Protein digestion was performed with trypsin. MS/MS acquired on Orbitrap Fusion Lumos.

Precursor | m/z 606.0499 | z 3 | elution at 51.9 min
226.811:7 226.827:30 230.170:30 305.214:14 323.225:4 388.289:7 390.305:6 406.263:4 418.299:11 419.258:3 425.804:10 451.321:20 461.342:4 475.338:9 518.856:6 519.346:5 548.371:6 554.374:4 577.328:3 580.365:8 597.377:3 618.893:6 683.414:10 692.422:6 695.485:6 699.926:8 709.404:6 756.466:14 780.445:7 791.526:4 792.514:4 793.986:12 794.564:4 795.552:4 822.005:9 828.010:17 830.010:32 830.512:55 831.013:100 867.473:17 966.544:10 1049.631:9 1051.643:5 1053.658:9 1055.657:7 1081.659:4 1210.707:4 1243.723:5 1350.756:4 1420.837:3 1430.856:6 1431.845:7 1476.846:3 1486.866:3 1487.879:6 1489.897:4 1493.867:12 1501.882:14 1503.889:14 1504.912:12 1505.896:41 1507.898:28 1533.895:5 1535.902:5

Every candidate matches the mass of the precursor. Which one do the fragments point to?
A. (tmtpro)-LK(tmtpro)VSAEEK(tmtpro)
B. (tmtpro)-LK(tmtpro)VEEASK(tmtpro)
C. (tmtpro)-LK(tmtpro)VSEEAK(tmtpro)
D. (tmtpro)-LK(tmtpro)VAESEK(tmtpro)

(tmtpro)-LK(tmtpro)VSAEEK(tmtpro), listed as A. Count of matched b and y ions: 14 for A, 8 for B, 10 for C and 10 for D.

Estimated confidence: 0.99
Annotation:
* 451.32 = y1
* 580.37 = y2
* 709.40 = y3
* 780.45 = y4
* 867.47 = y5
* 966.54 = y6
* 699.93 = y7^2+
* 418.30 = b1
* 425.80 = b2^2+
* 475.34 = b3^2+
* 518.86 = b4^2+
* 554.37 = b5^2+
* 618.89 = b6^2+
* 683.41 = b7^2+
* 390.31 = a1
* 305.21 = whole tag